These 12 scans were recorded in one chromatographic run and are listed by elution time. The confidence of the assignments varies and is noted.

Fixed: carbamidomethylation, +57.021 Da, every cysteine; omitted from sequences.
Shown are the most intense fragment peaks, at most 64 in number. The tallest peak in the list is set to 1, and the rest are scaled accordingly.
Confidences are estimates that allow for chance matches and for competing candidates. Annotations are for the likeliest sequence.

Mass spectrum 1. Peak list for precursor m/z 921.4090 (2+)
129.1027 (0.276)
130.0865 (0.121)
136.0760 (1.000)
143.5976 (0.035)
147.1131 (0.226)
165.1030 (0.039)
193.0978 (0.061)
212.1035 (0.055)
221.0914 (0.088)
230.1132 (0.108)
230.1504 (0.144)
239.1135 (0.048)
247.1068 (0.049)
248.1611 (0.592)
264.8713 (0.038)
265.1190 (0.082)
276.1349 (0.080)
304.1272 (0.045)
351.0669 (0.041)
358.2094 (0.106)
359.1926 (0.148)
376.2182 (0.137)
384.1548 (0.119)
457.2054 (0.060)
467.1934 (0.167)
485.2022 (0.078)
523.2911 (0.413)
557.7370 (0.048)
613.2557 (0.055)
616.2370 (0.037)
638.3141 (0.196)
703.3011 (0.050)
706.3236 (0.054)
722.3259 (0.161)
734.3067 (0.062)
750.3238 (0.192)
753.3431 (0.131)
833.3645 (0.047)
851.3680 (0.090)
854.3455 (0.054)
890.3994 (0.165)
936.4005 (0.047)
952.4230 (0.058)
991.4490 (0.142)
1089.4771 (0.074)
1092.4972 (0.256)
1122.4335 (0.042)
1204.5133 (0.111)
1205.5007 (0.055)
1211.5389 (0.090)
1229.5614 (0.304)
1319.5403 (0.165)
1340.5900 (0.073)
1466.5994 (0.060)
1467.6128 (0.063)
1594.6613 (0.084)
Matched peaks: 129.1027 = y1-H2O; 130.0865 = y1-NH3; 136.0760 = immonium Y; 147.1131 = y1; 193.0978 = a2; 212.1035 = int TQ-H2O; 221.0914 = b2; 230.1132 = int TQ; 230.1504 = y2-H2O; 239.1135 = int HT; 247.1068 = int YT-H2O; 248.1611 = y2; 265.1190 = int YT; 276.1349 = int FQ; 358.2094 = y3-H2O; 359.1926 = y3-NH3; 376.2182 = y3; 384.1548 = b3; 457.2054 = a4; 467.1934 = b4-H2O; 485.2022 = b4; 523.2911 = y4; 613.2557 = b5; 638.3141 = y5; 722.3259 = a6; 750.3238 = b6; 753.3431 = y6; 833.3645 = b7-H2O; 851.3680 = b7; 890.3994 = y7; 952.4230 = b8; 991.4490 = y8; 1089.4771 = b9; 1092.4972 = y9; 1204.5133 = b10; 1211.5389 = y10-H2O; 1229.5614 = y10; 1319.5403 = b11; 1340.5900 = y11-NH3; 1466.5994 = b12; 1467.6128 = b12 iso1; 1594.6613 = b13
Suggested sequence: YGYTQHTTHDDFQTK - confident
Stretches of unproven order: Y1-G2

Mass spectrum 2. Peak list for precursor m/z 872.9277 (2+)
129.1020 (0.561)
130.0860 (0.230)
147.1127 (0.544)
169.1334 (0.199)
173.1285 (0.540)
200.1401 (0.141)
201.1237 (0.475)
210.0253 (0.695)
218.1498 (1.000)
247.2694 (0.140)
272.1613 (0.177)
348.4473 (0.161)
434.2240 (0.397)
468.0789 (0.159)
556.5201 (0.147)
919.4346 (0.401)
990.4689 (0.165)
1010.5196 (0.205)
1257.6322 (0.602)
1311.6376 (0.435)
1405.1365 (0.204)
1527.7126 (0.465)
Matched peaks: 129.1020 = y1-H2O; 130.0860 = y1-NH3; 147.1127 = y1; 173.1285 = a2; 200.1401 = y2-H2O; 201.1237 = b2; 218.1498 = y2; 272.1613 = b3; 434.2240 = y4; 1010.5196 = y9; 1311.6376 = b12; 1527.7126 = b14
Suggested sequence: SIANAYDRYSAVSEAK - probable
Stretches of unproven order: S1-I2, N4-D7, R8-V12, S13-E14

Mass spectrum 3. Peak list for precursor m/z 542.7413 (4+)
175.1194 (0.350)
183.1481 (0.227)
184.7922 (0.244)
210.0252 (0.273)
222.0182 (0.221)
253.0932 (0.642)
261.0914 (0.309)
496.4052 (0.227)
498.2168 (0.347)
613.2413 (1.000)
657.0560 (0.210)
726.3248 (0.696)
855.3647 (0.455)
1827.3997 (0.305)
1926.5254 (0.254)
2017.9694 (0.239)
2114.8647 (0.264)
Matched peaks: 175.1194 = y1; 253.0932 = b2; 261.0914 = int ME; 498.2168 = y3; 613.2413 = y4; 726.3248 = y5; 855.3647 = y6
Suggested sequence: DHCM[Oxidation]AGKGPIVMELDCYR - possible; else DHCMAGKGPIVM[Oxidation]ELDCYR - unlikely

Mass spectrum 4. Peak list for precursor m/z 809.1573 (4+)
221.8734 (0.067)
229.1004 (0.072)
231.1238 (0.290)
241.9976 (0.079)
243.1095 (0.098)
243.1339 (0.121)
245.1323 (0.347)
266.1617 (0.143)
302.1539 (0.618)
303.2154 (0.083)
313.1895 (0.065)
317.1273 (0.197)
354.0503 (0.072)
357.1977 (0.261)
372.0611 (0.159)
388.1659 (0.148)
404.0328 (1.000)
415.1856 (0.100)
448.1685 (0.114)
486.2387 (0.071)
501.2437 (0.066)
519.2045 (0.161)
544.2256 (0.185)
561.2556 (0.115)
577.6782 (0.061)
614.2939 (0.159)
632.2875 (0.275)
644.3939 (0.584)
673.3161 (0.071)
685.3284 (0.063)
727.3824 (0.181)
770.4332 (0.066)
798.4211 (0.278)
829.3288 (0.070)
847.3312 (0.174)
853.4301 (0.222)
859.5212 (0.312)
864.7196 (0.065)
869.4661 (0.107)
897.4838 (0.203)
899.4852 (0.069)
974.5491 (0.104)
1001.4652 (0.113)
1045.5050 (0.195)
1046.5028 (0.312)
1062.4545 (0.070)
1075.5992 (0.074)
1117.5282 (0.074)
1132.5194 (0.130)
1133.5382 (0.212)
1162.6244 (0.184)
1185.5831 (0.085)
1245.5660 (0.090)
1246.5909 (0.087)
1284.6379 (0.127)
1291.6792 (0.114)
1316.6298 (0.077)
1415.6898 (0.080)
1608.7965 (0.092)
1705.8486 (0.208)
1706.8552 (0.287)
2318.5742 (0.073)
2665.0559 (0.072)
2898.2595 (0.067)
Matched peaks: 245.1323 = b2; 302.1539 = b3; 303.2154 = y2; 313.1895 = int QIA; 317.1273 = int GMQ; 357.1977 = int PMK; 388.1659 = int GMQA; 415.1856 = b4-H2O; 448.1685 = int MGMQ; 486.2387 = int PMKE; 544.2256 = b5-NH3; 561.2556 = b5; 614.2939 = b11-H2O^2; 632.2875 = b6; 644.3939 = y5; 727.3824 = int PMKEQI; 853.4301 = y15^2; 859.5212 = y7; 974.5491 = y8; 1075.5992 = y9; 1117.5282 = b10; 1162.6244 = y10; 1291.6792 = y11; 1608.7965 = y14; 1705.8486 = y15; 1706.8552 = y15 iso1
Suggested sequence: IMGMQAPMKEQIAVPTSEESTDSKPLMKR - confident
Stretches of unproven order: I1-M2, M4-Q5, P7-E10, Q11-V14, T16-E18, S23-K24, P25-M27, K28-R29

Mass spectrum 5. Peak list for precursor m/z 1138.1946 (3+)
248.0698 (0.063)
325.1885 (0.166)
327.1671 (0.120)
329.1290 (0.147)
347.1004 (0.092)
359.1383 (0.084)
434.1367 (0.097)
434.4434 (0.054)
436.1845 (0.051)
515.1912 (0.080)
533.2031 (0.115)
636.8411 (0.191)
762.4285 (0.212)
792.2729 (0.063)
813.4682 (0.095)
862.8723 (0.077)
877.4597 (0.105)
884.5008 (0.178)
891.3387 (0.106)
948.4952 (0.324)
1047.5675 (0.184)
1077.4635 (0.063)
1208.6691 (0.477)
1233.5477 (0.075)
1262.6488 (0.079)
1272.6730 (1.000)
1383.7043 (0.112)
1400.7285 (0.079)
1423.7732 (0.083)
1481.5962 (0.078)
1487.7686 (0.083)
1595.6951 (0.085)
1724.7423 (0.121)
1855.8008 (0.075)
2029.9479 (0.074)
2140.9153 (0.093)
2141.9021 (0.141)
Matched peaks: 248.0698 = int SC; 325.1885 = int PQV; 329.1290 = b3-H2O; 347.1004 = int CAD; 359.1383 = int CPT; 434.1367 = int SCAD; 515.1912 = b5-H2O; 533.2031 = b5; 636.8411 = y12^2; 762.4285 = y7; 877.4597 = y8; 884.5008 = y9-CH4SO; 891.3387 = b8; 948.4952 = y9; 1047.5675 = y10; 1208.6691 = y12-CH4SO; 1272.6730 = y12; 1383.7043 = y13-NH3; 1400.7285 = y13; 1423.7732 = y14-CH4SO; 1481.5962 = b13; 1487.7686 = y14; 2029.9479 = y19-NH3; 2140.9153 = b19; 2141.9021 = b19 iso1
Suggested sequence: VSCADCPTPYSKDIEMASQPQVADVM[Oxidation]AAAKR - probable
Stretches of unproven order: V1-D5, C6-T8, P9-D13, I14-A17, P20-Q21, V25-R31

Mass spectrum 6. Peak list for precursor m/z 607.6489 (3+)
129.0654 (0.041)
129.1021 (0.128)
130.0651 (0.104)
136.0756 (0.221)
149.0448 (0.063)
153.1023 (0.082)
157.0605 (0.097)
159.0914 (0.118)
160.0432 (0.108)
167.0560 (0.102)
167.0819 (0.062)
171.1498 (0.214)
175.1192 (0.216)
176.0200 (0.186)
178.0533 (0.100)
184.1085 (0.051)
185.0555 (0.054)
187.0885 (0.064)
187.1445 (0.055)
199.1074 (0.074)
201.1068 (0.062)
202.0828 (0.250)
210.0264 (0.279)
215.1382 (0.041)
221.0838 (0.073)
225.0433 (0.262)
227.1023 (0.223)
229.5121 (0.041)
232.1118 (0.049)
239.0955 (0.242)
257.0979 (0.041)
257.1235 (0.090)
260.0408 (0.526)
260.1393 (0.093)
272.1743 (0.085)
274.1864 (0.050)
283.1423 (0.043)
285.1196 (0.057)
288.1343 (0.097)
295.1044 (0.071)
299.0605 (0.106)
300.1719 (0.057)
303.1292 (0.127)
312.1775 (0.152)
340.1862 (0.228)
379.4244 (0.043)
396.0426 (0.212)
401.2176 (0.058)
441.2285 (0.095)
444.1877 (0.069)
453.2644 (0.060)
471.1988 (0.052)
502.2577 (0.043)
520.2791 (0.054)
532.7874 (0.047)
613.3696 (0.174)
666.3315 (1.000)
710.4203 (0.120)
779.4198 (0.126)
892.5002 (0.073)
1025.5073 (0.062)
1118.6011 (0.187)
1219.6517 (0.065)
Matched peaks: 159.0914 = immonium W; 175.1192 = y1; 185.0555 = b2-NH3; 202.0828 = b2; 285.1196 = b3-H2O; 303.1292 = b3; 312.1775 = y2; 340.1862 = int PEL; 401.2176 = int TWL; 441.2285 = y3; 471.1988 = b4-H2O; 666.3315 = y5; 779.4198 = y6; 892.5002 = y7; 1025.5073 = b9-NH3; 1118.6011 = y9; 1219.6517 = y10
Suggested sequence: SNTWLTPELIPQEHR - confident
Stretches of unproven order: S1-N2, W4-L5, P7-E8, P11-Q12

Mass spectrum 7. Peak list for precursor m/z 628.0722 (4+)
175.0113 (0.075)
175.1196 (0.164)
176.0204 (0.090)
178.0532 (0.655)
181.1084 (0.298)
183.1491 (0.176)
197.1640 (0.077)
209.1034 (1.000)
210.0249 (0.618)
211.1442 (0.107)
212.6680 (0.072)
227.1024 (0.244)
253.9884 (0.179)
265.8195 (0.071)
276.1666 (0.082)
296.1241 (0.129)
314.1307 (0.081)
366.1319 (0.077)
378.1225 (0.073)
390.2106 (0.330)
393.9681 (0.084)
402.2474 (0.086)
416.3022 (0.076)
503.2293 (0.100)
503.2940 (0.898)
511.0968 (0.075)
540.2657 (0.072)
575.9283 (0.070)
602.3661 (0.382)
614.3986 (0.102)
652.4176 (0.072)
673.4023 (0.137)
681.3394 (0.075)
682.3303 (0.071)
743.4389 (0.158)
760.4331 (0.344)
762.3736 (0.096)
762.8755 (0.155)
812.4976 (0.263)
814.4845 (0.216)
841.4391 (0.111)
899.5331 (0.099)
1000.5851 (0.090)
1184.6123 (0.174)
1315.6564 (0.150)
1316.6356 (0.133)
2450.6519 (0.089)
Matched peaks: 175.1196 = y1; 181.1084 = a2; 209.1034 = b2; 227.1024 = int PE; 276.1666 = y2; 390.2106 = y3; 503.2940 = y4; 602.3661 = y5; 673.4023 = y6; 681.3394 = b6; 760.4331 = y7; 762.3736 = b13^2; 762.8755 = b13^2 iso1
Suggested sequence: HAPFEVQQLRADMPESAVLNTR - probable
Stretches of unproven order: H1-A2, P3-V6, Q7-M13, P14-E15
Probably co-isolated: QTVSYDWTSPALDKLR [z=3] - 416.3022 = y3; 812.4976 = y7; 899.5331 = y8; 1000.5851 = y9

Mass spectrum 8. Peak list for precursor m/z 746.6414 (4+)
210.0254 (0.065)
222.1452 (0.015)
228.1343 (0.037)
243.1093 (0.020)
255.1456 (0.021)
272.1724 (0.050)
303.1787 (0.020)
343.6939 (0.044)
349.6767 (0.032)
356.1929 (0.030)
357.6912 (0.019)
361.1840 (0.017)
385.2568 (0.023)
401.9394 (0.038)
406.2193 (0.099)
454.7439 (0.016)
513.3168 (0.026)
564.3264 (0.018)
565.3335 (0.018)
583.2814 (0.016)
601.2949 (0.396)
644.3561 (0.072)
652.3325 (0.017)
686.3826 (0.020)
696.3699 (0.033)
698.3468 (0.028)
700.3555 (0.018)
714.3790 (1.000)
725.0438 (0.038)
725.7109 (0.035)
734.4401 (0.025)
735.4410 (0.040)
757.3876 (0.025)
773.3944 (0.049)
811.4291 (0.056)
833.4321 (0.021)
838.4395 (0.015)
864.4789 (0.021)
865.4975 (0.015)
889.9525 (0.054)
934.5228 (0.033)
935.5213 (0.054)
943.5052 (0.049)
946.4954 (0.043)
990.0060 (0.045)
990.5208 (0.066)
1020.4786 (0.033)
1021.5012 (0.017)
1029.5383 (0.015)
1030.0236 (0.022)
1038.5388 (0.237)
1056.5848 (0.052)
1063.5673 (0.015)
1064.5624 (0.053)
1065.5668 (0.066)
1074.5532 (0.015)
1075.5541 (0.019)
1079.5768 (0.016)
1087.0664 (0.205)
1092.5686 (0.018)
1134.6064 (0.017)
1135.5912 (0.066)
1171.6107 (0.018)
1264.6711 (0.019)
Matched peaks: 228.1343 = int LN; 255.1456 = y2-NH3; 272.1724 = y2; 357.6912 = b6^2; 385.2568 = y3; 406.2193 = b7^2; 454.7439 = b8^2; 513.3168 = y4; 583.2814 = b5-H2O; 601.2949 = b5; 644.3561 = y5; 686.3826 = a6; 696.3699 = b6-H2O; 714.3790 = b6; 725.0438 = y19^3; 757.3876 = y20^3; 773.3944 = y6; 811.4291 = b7; 833.4321 = y22^3; 838.4395 = b15^2; 889.9525 = y15^2; 943.5052 = y8; 946.4954 = y16^2; 990.0060 = y17^2; 1029.5383 = y18-H2O^2; 1030.0236 = y18-NH3^2; 1038.5388 = y18^2; 1056.5848 = y9; 1074.5532 = b10-H2O; 1075.5541 = b10-NH3; 1087.0664 = y19^2; 1092.5686 = b10; 1135.5912 = y20^2; 1171.6107 = y10
Suggested sequence: IRSEDLPPPSLNAERHDLGLEMQLPR - confident
Stretches of unproven order: I1-E4, N12-R15, G19-L20, P25-R26

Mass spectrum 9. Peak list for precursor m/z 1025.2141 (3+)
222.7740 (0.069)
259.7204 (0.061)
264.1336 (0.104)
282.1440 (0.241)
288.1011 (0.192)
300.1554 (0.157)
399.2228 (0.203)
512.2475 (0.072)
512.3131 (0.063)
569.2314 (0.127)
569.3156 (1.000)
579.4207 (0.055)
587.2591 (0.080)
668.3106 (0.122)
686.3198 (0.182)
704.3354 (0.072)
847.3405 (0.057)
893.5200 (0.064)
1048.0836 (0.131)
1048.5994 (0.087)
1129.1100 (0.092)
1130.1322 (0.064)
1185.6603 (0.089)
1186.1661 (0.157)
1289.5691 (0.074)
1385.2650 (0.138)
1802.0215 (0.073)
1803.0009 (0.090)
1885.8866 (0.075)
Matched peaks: 282.1440 = int PTT-H2O; 288.1011 = b3-H2O; 300.1554 = int PTT; 399.2228 = y7^2; 569.3156 = y5; 587.2591 = b6-H2O; 686.3198 = b7-H2O; 704.3354 = b7; 1129.1100 = y20^2; 1185.6603 = y21^2; 1186.1661 = y21^2 iso1; 1289.5691 = b12
Suggested sequence: SSMPTTVLYHGDQLGPRPLIILDHSVAR - possible

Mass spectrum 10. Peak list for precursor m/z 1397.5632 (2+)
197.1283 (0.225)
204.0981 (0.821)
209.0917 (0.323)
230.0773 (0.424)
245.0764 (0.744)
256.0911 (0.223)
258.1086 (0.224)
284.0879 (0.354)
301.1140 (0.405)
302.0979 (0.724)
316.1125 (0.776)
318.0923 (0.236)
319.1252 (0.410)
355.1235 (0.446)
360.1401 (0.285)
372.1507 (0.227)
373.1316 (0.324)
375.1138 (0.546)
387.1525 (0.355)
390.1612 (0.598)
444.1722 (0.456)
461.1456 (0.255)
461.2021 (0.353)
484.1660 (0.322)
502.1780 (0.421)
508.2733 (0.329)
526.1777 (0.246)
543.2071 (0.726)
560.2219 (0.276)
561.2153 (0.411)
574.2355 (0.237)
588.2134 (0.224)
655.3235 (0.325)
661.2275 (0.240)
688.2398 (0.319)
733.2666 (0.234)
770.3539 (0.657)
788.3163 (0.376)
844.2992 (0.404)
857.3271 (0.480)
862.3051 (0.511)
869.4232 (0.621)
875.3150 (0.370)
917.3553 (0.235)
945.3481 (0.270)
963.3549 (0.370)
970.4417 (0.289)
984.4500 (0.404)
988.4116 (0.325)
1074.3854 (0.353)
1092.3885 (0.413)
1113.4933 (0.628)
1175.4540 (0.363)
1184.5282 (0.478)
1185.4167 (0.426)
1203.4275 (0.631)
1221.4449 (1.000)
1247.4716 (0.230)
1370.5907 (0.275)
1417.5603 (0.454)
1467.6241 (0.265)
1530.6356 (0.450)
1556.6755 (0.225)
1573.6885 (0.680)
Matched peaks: 197.1283 = int PV; 204.0981 = y2; 230.0773 = int DN; 245.0764 = int DE; 258.1086 = int AAD; 301.1140 = y3-H2O; 302.0979 = y3-NH3; 316.1125 = int DEA; 318.0923 = int SDD; 319.1252 = y3; 360.1401 = int ETE; 372.1507 = y4-H2O; 373.1316 = y4-NH3; 375.1138 = b4; 387.1525 = int DEAA; 390.1612 = y4; 444.1722 = y5-NH3; 461.2021 = y5; 543.2071 = b6-H2O; 561.2153 = b6; 688.2398 = y7-NH3; 733.2666 = b8; 844.2992 = b9-H2O; 862.3051 = b9; 945.3481 = b10-H2O; 963.3549 = b10; 1074.3854 = b11-H2O; 1092.3885 = b11; 1203.4275 = b12-H2O; 1221.4449 = b12; 1247.4716 = y12-NH3; 1417.5603 = b14; 1530.6356 = b15; 1556.6755 = y15-NH3; 1573.6885 = y15
Suggested sequence: GSDDSVGDETEEPVLSEEDVDEAADNA - confident
Stretches of unproven order: G1-D4, S5-V6, G7-D8, P13-V14, S16-E22, N26-A27

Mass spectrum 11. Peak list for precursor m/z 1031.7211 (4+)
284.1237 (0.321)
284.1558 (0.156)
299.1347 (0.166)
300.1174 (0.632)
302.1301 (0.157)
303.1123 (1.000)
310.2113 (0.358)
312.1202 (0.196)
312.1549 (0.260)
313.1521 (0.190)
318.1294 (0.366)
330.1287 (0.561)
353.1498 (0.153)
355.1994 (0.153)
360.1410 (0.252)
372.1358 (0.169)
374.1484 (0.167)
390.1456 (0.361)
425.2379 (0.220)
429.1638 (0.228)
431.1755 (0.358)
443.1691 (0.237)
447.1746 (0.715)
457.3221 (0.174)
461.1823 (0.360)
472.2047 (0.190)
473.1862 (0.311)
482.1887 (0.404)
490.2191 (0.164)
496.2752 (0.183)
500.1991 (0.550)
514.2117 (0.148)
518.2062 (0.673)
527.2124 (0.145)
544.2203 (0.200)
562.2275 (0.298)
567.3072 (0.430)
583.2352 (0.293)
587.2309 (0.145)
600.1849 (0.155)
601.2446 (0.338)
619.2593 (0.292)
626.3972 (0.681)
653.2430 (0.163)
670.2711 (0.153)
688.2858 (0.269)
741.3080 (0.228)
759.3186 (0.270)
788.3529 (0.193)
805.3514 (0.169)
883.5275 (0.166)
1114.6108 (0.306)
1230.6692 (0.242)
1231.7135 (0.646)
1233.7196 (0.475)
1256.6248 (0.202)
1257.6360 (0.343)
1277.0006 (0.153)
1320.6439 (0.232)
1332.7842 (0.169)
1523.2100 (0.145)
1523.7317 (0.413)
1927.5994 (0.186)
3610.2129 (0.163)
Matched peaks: 284.1237 = int APD; 300.1174 = b3-H2O; 303.1123 = int ACA; 312.1202 = int EEA-H2O; 312.1549 = int PDV; 318.1294 = b3; 330.1287 = int EEA; 355.1994 = int KEP; 360.1410 = int TEE; 374.1484 = int ACAA; 390.1456 = int SACA; 425.2379 = int PDVL; 429.1638 = b4-H2O; 431.1755 = int TEEA; 447.1746 = b4; 496.2752 = int PDVLA; 500.1991 = b5-H2O; 518.2062 = b5; 601.2446 = b6-H2O; 619.2593 = b6; 626.3972 = y5; 688.2858 = b7-H2O; 759.3186 = b8-H2O; 883.5275 = y7; 1114.6108 = y9; 1523.2100 = y26^2
Suggested sequence: STEEATSACAAPDVLAAIHDCIDQACHDACKEPLQLR - possible

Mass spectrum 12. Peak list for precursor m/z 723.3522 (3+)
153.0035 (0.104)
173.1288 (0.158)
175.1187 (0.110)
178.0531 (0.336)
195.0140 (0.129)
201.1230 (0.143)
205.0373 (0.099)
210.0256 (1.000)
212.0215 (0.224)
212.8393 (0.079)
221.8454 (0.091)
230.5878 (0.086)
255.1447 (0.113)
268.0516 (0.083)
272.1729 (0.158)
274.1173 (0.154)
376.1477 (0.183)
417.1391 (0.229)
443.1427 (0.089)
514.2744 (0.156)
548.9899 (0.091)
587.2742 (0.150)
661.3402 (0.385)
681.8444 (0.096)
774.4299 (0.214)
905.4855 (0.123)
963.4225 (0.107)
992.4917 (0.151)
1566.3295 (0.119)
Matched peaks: 175.1187 = y1; 255.1447 = y2-NH3; 272.1729 = y2; 376.1477 = int PYD; 514.2744 = y4; 587.2742 = b4; 661.3402 = y5; 774.4299 = y6; 992.4917 = y8
Suggested sequence: RM[Oxidation]PWPYDLTSMIFNQPR - probable
Stretches of unproven order: R1-W4, P5-T9, S10-M11, N14-Q15

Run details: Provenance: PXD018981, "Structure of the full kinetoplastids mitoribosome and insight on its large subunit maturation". The study covers Leishmania tarentolae and Trypanosoma cruzi cruzi. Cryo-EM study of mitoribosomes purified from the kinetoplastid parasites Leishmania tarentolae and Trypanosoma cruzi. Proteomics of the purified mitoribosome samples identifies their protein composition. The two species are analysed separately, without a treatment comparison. The digest was prepared with trypsin. The instrument used was Q Exactive.